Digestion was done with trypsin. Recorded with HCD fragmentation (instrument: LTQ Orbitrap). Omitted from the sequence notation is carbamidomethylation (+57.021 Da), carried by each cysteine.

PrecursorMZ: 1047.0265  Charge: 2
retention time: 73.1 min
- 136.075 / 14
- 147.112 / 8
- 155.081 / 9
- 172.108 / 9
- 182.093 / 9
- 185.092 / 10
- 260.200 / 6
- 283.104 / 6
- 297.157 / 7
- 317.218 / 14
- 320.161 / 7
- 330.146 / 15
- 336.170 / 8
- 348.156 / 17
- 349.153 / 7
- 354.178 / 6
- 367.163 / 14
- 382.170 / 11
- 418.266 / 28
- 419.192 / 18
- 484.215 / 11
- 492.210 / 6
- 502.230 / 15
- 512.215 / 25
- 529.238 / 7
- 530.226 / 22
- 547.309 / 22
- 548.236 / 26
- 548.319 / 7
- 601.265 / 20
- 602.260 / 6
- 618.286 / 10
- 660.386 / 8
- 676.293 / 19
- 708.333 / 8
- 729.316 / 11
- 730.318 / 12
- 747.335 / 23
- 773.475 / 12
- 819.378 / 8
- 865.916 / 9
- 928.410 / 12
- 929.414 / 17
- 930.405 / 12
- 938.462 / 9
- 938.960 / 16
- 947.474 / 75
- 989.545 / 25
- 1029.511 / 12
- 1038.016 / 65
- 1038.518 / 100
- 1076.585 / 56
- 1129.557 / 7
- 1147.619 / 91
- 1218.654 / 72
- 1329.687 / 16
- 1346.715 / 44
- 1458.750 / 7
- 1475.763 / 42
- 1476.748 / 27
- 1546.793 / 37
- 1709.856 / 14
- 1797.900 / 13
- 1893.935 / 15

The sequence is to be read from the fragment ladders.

The precursor's neutral mass is 2092.038 Da, given m/z 1047.0265 and charge 2+.

The y series is read from the C-terminus and starts from water plus a proton (19.018):
y1 147.112: +128.094 = K
y2 260.200: +113.088 = L/I
y3 317.218: +57.018 = G
y4 418.266: +101.048 = T
y5 547.309: +129.043 = E
y6 660.386: +113.077 = L/I
y7 773.475: +113.089 = L/I
y9 989.545: +216.070 = possibly D + T, or E + S
y10 1076.585: +87.040 = S
y11 1147.619: +71.034 = A
y12 1218.654: +71.035 = A
y13 1346.715: +128.061 = Q
y14 1475.763: +129.048 = E
y15 1546.793: +71.030 = A
y16 1709.856: +163.063 = Y
y18 1893.935: +184.079 = possibly P + S
How far from the last y ion to MH+? 199.11 = possibly A + Q

The b series is read from the N-terminus and starts from a proton (1.007):
b 297.157: +296.150 = residues left unassigned
b 618.286: +321.129 = residues left unassigned
b 747.335: +129.049 = E

The complement of y 1893.935 lies 97.04 from b 297.157: P
The complement of y 1709.856 lies 87.04 from b 297.157: S

Putting the steps together: {199.11}PSYAEQAAS{216.070}LLETGLK. This is not a full sequence. Mass does not tell L from I, so L stands for either.

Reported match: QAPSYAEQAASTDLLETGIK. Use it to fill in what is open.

- QA: calculated 199.096, observed 199.11
- TD: calculated 216.075, observed 216.070
The peptide's calculated mass is 2092.032 Da.

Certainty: 0.99
Fragment assignments: 136.075: imm(Y) | 147.112: y1 | 172.108: a2 | 182.093: b2-H2O | 185.092: int(PS) | 260.200: y2 | 297.157: b3 | 317.218: y3 | 330.146: int(PSY-H2O) | 348.156: int(PSY) | 367.163: b4-NH3 | 418.266: y4 | 419.192: int(APSY) | 492.210: int(YAEQ) | 529.238: b5-H2O | 530.226: b5-NH3 | 547.309: y5 | 548.236: int(PSYAE) | 601.265: b6-NH3 | 618.286: b6 | 660.386: y6 | 676.293: int(PSYAEQ) | 729.316: b7-H2O | 747.335: b7 | 773.475: y7 | 928.410: b9-H2O | 938.462: y18-H2O 2+ | 938.960: y18-NH3 2+ | 947.474: y18 2+ | 989.545: y9 | 1038.016: precursor-H2O 2+ | 1038.518: precursor-NH3 2+ | 1076.585: y10 | 1147.619: y11 | 1218.654: y12 | 1329.687: y13-NH3 | 1346.715: y13 | 1475.763: y14 | 1546.793: y15 | 1709.856: y16 | 1893.935: y18